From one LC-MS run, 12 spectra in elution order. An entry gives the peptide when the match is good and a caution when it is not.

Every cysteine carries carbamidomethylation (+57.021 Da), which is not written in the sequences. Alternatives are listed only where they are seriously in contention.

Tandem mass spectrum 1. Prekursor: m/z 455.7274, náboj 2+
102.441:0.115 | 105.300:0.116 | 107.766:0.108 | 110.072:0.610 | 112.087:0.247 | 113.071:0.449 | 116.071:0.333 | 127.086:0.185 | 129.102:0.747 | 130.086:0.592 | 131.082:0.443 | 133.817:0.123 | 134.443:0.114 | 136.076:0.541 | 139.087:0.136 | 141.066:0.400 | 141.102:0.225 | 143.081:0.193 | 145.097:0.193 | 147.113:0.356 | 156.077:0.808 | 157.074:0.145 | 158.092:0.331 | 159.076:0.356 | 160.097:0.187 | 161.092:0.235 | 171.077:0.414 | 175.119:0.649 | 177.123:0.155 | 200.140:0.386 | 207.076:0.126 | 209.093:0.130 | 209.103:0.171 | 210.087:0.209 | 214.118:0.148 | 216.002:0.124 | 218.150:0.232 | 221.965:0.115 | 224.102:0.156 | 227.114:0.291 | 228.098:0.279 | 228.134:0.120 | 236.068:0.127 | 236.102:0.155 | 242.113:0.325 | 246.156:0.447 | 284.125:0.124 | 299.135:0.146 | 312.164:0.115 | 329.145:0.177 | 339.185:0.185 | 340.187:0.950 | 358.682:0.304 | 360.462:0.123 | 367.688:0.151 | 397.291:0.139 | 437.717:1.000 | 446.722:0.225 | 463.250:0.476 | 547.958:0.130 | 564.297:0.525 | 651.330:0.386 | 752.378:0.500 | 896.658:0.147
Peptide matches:
* GTTSTGSTAK (0.98)
Chemical formula: C35H63N11O17
Mass error: -0.1 ppm
Neutral mass: 909.440 Da
Matched peaks:
m/z 147.113: y1 +K
m/z 218.150: y2 +A
m/z 463.250: y5 +GST
m/z 564.297: y6 +T
m/z 651.330: y7 +S
m/z 752.378: y8 +T
m/z 159.076: b2 +GT
m/z 129.102: y1-H2O
m/z 130.086: y1-NH3
m/z 200.140: y2-H2O
m/z 367.688: y8-H2O^2+
m/z 141.066: b2-H2O
m/z 242.113: b3-H2O
m/z 329.145: b4-H2O
m/z 131.082: a2
m/z 446.722: parent-H2O^2+

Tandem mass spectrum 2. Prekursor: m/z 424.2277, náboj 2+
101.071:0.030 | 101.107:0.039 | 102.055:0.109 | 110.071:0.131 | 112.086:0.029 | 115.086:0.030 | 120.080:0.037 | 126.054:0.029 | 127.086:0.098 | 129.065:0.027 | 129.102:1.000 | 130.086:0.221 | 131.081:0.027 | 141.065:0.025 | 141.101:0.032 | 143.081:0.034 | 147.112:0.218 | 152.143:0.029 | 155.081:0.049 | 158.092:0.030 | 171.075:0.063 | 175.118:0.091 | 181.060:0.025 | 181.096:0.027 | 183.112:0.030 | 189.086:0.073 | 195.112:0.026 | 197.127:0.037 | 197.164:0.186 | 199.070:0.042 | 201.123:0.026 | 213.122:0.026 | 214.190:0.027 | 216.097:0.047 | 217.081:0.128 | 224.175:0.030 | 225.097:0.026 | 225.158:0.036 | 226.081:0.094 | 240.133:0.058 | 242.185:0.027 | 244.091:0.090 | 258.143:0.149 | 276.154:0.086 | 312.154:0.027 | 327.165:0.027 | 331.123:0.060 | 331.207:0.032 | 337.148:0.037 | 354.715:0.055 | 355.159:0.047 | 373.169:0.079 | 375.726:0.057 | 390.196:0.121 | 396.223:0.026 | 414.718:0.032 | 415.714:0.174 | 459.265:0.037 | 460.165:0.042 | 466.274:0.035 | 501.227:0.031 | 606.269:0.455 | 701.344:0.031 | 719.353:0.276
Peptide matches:
* KISENEK (0.85)
* something else (0.15)
Chemical formula: C35H62N10O14
Mass error: -4.5 ppm
Neutral mass: 846.441 Da
Matched peaks:
m/z 147.112: y1 +K
m/z 276.154: y2 +E
m/z 390.196: y3 +N
m/z 606.269: y5 +SE
m/z 719.353: y6 +I
m/z 242.185: b2 +KI
m/z 701.344: b6
m/z 129.102: y1-H2O
m/z 130.086: y1-NH3
m/z 258.143: y2-H2O
m/z 373.169: y3-NH3
m/z 501.227: y4-H2O
m/z 224.175: b2-H2O
m/z 225.158: b2-NH3
m/z 101.107: a1
m/z 214.190: a2
m/z 415.714: parent-NH3^2+
m/z 331.123: internal SEN
m/z 460.165: internal SENE
m/z 102.055: imm(E)

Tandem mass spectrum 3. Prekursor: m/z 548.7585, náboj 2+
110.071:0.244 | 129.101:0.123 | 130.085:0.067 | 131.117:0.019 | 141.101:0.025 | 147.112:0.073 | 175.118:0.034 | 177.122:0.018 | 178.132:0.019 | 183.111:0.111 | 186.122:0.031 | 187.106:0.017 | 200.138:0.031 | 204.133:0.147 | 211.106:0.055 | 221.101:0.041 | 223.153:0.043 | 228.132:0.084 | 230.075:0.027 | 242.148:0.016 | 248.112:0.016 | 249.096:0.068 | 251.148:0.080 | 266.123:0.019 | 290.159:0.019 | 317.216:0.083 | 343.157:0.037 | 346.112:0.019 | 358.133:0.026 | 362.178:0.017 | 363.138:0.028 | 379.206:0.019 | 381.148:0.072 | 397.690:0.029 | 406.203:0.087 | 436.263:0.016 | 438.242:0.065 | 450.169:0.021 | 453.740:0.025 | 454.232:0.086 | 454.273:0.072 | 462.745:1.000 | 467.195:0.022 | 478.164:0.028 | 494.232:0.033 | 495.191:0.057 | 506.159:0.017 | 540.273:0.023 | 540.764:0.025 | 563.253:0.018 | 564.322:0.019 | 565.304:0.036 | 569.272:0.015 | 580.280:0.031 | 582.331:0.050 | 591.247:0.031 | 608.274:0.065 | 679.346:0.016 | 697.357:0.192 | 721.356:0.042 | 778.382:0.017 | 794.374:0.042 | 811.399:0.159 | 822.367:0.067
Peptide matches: unidentified
Neutral mass: 1095.502 Da

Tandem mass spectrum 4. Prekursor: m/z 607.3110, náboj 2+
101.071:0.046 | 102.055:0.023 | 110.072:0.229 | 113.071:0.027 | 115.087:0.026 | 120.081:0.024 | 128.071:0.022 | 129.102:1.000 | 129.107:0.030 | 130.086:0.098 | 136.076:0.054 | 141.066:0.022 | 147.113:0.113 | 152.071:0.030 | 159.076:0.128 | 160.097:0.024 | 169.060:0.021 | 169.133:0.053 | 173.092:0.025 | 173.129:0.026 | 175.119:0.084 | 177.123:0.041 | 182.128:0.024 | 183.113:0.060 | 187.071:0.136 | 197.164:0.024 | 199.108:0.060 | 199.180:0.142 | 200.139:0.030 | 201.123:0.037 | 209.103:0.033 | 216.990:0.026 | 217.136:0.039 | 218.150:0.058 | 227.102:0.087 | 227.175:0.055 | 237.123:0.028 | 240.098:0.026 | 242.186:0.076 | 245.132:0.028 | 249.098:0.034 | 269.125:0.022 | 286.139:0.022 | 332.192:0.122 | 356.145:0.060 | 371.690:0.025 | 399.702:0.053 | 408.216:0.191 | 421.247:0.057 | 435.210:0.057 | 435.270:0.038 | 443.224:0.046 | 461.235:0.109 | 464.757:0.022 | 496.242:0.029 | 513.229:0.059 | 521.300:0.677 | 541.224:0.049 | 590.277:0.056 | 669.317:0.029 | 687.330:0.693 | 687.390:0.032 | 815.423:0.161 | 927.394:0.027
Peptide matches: unknown
Neutral mass: 1212.607 Da

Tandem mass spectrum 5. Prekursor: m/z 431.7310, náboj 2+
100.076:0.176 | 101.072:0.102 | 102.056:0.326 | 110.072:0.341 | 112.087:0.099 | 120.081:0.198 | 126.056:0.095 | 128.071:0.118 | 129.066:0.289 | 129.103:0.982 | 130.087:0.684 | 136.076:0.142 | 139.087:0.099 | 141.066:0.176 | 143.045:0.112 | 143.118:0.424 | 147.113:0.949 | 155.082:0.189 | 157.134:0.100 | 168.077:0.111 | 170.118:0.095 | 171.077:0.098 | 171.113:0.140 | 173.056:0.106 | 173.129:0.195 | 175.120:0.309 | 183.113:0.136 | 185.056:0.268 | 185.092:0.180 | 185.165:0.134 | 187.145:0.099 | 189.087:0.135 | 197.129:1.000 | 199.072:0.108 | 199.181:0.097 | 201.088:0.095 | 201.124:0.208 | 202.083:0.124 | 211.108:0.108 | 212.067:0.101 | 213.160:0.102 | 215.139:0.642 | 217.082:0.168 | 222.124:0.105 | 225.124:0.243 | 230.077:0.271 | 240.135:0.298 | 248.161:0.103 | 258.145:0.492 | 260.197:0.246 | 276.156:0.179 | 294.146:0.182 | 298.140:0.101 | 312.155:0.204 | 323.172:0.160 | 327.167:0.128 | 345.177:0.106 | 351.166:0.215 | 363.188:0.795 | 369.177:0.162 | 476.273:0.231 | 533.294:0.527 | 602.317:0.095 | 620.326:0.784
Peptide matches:
* ELSGLSEK (0.99)
Chemical formula: C36H63N9O15
Mass error: +3.6 ppm
Neutral mass: 861.447 Da
Matched peaks:
m/z 147.113: y1 +K
m/z 276.156: y2 +E
m/z 363.188: y3 +S
m/z 476.273: y4 +L
m/z 533.294: y5 +G
m/z 620.326: y6 +S
m/z 129.103: y1-H2O
m/z 130.087: y1-NH3
m/z 258.145: y2-H2O
m/z 345.177: y3-H2O
m/z 602.317: y6-H2O
m/z 225.124: b2-H2O
m/z 312.155: b3-H2O
m/z 369.177: b4-H2O
m/z 102.056: a1
m/z 215.139: a2
m/z 143.118: internal GL-CO
m/z 171.113: internal GL
m/z 173.129: internal LS-CO
m/z 183.113: internal LS-H2O
m/z 189.087: internal SE-CO
m/z 199.072: internal SE-H2O
m/z 201.124: internal LS
m/z 217.082: internal SE

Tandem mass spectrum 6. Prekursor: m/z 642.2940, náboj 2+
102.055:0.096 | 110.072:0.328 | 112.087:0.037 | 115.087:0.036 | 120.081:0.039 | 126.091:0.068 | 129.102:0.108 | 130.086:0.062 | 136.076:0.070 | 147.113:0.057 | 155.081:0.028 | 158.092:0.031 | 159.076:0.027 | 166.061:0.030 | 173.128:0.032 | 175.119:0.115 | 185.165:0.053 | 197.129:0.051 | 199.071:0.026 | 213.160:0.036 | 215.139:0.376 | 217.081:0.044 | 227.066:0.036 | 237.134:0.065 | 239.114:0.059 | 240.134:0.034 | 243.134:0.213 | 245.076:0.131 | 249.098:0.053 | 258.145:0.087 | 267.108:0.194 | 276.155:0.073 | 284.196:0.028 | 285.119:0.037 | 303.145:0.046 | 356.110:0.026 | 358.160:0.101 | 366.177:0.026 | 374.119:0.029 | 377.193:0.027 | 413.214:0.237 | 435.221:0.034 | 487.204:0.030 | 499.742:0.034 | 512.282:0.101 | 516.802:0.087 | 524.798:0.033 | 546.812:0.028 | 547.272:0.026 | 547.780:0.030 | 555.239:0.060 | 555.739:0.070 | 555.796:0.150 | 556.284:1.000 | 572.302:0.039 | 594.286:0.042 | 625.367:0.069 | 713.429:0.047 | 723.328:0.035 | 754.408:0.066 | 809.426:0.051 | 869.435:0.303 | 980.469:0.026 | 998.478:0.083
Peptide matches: no reliable match
Neutral mass: 1282.573 Da

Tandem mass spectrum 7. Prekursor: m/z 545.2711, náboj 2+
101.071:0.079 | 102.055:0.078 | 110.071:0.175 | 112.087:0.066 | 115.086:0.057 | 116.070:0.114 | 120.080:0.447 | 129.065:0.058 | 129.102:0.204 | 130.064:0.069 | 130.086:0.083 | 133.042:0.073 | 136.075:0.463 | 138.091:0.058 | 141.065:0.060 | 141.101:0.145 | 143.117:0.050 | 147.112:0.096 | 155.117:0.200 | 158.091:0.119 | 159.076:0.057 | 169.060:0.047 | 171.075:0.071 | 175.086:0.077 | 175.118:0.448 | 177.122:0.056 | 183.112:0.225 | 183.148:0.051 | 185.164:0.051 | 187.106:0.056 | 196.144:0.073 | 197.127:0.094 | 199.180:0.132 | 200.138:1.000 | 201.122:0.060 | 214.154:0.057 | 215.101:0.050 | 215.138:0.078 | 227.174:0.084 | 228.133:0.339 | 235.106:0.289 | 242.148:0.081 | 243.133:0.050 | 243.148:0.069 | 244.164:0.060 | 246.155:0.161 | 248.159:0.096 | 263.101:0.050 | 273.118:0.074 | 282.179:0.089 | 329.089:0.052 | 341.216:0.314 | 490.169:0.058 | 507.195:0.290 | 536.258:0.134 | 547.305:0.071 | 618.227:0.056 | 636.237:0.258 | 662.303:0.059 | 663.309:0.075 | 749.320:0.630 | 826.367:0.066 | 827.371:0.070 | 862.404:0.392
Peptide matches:
* NLIIEGCDR (0.95)
Chemical formula: C44H76N14O16S
Mass error: -0.7 ppm
Neutral mass: 1088.528 Da
Matched peaks:
m/z 175.118: y1 +R
m/z 507.195: y4 +GCD
m/z 636.237: y5 +E
m/z 749.320: y6 +I
m/z 862.404: y7 +I
m/z 228.133: b2 +NL
m/z 341.216: b3 +I
m/z 158.091: y1-NH3
m/z 273.118: y2-NH3
m/z 490.169: y4-NH3
m/z 618.227: y5-H2O
m/z 200.138: a2
m/z 536.258: parent-H2O^2+
m/z 199.180: internal LI-CO
m/z 215.138: internal IE-CO
m/z 227.174: internal LI
m/z 243.133: internal IE
m/z 102.055: imm(E)
m/z 112.087: imm(R-NH3)
m/z 133.042: imm(C(cam))

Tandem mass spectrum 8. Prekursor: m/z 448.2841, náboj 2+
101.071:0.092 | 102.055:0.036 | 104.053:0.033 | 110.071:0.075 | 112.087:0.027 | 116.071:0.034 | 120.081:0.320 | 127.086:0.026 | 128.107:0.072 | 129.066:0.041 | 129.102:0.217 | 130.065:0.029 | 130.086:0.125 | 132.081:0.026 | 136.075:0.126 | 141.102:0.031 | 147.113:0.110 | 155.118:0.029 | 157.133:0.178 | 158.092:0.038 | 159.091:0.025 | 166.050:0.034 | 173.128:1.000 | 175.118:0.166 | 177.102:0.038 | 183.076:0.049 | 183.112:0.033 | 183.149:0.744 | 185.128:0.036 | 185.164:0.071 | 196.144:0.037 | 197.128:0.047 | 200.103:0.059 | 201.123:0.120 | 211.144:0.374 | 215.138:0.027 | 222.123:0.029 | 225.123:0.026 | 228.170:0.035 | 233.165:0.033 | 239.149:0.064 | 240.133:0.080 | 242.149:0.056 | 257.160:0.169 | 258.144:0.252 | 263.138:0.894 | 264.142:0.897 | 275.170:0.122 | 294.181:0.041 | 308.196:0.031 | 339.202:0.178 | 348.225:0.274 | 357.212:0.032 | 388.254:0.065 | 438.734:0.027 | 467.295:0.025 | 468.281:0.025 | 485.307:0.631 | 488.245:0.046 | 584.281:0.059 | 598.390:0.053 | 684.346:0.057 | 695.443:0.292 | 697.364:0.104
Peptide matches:
* SLPLPLQK (0.98)
Chemical formula: C42H74N10O11
Mass error: -0.2 ppm
Neutral mass: 894.554 Da
Matched peaks:
m/z 147.113: y1 +K
m/z 275.170: y2 +Q
m/z 388.254: y3 +L
m/z 485.307: y4 +P
m/z 598.390: y5 +L
m/z 695.443: y6 +P
m/z 348.225: y6^2+
m/z 201.123: b2 +SL
m/z 129.102: y1-H2O
m/z 130.086: y1-NH3
m/z 257.160: y2-H2O
m/z 258.144: y2-NH3
m/z 467.295: y4-H2O
m/z 468.281: y4-NH3
m/z 183.112: b2-H2O
m/z 173.128: a2
m/z 308.196: internal PLP
m/z 339.202: internal PLQ
m/z 101.071: imm(Q)

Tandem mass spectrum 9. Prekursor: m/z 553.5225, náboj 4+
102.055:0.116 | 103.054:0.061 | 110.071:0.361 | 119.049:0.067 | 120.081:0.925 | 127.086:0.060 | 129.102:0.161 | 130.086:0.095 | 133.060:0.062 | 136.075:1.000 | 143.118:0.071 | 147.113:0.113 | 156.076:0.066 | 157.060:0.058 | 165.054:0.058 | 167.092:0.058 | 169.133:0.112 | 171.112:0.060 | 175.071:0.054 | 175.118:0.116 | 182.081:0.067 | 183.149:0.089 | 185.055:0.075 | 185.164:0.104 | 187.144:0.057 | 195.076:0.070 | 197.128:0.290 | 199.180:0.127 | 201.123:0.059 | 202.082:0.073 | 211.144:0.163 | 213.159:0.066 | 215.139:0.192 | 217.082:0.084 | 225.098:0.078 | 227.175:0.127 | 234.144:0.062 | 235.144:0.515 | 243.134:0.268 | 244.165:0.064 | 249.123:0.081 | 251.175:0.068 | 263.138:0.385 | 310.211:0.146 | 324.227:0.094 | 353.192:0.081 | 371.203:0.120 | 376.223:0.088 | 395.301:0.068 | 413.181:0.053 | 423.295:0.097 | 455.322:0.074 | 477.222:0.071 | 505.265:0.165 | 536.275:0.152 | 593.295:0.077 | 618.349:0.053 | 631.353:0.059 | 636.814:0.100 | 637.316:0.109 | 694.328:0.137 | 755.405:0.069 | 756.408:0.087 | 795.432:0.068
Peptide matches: unassigned
Neutral mass: 2210.061 Da

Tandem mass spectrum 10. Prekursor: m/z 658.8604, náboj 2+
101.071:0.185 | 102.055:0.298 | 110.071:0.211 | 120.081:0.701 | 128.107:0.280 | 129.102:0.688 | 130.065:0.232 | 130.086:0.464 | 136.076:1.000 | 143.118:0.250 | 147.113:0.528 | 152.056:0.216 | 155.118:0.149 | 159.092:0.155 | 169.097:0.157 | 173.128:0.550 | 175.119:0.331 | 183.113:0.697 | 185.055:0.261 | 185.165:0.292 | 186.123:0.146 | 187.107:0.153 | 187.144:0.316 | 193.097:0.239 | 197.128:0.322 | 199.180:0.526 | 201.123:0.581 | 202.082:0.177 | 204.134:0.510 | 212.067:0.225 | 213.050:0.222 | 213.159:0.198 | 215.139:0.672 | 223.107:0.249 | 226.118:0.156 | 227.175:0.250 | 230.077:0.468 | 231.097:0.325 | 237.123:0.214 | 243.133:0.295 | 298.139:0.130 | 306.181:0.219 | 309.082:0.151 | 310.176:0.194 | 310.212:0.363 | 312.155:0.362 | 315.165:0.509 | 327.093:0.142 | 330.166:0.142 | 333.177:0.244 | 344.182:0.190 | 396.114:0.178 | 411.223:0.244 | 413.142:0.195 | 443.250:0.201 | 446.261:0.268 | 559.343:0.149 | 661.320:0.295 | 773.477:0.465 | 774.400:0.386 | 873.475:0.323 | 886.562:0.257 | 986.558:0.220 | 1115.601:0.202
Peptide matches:
* DNNSLITIIEGK (0.90)
Chemical formula: C56H97N15O21
Mass error: +6.0 ppm
Neutral mass: 1315.706 Da
Matched peaks:
m/z 147.113: y1 +K
m/z 204.134: y2 +G
m/z 333.177: y3 +E
m/z 446.261: y4 +I
m/z 559.343: y5 +I
m/z 773.477: y7 +IT
m/z 886.562: y8 +L
m/z 230.077: b2 +DN
m/z 129.102: y1-H2O
m/z 130.086: y1-NH3
m/z 186.123: y2-H2O
m/z 187.107: y2-NH3
m/z 315.165: y3-H2O
m/z 212.067: b2-H2O
m/z 213.050: b2-NH3
m/z 327.093: b3-NH3
m/z 413.142: b4-H2O
m/z 202.082: a2
m/z 102.055: imm(E)
Looks chimeric with: VTELVLSYTYK, charge 2, m/z 658.36; its peaks: b2 201.123, y2 310.176, b3 330.166, y3 411.223, b4 443.250, y5 661.320, y6 774.400, y7 873.475, y8 986.558, y9 1115.601

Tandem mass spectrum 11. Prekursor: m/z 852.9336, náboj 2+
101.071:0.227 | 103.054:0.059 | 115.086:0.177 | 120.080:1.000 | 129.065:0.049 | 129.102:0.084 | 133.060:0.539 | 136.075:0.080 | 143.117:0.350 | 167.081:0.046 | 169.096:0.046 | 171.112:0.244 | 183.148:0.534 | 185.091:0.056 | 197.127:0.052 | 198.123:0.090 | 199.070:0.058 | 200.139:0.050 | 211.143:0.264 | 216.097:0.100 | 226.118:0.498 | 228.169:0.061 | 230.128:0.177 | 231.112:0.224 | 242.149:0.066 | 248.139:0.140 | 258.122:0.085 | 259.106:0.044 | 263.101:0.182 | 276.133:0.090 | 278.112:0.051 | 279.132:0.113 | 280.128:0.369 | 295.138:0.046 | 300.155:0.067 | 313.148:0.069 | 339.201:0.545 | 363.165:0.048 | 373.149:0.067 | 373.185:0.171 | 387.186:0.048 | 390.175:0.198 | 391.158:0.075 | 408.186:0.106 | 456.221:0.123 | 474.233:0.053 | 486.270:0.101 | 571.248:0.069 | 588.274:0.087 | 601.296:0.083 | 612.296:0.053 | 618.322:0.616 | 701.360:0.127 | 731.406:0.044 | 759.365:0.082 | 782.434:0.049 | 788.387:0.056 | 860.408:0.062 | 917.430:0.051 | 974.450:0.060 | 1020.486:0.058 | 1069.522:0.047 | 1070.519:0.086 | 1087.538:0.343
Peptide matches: unknown
Neutral mass: 1703.853 Da

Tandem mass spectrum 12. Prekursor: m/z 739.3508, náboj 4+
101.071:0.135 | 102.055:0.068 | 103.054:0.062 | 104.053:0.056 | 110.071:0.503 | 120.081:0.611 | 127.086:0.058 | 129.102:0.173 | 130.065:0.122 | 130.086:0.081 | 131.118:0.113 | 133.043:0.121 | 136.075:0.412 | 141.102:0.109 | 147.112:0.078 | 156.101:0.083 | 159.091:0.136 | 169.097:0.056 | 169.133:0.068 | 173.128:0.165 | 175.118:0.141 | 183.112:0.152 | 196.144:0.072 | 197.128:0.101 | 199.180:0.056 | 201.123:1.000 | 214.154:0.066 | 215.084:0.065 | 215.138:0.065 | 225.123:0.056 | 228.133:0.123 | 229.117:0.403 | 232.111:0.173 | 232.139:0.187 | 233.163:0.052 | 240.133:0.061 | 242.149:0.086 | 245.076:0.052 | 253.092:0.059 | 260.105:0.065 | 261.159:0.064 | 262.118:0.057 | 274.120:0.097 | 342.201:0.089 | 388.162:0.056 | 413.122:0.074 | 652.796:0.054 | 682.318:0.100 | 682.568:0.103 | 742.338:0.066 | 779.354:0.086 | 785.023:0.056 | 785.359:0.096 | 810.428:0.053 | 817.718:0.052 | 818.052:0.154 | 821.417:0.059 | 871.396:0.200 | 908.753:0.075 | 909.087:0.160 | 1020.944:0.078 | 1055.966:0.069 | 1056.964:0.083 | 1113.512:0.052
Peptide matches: not identified
Neutral mass: 2953.374 Da

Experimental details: Biological source: Brugia malayi. Worm lysis in SDS/DTT, FASP trypsin digestion, optional Fbs1-GYR N-glycopeptide enrichment, PNGase F deglycosylation in 18O water; nanoLC C18 (Aurora 25 cm) 180 min gradient, Q Exactive, top-10 stepped-energy HCD, technical triplicates. The sample: material: microfilariae; time: microfilariae; treatment: PNGase F deglycosylation in 18O water; extract: total tryptic peptides (no enrichment). Protein cleavage by trypsin. The mass spectrometer used was Q Exactive, with HCD as the fragmentation method.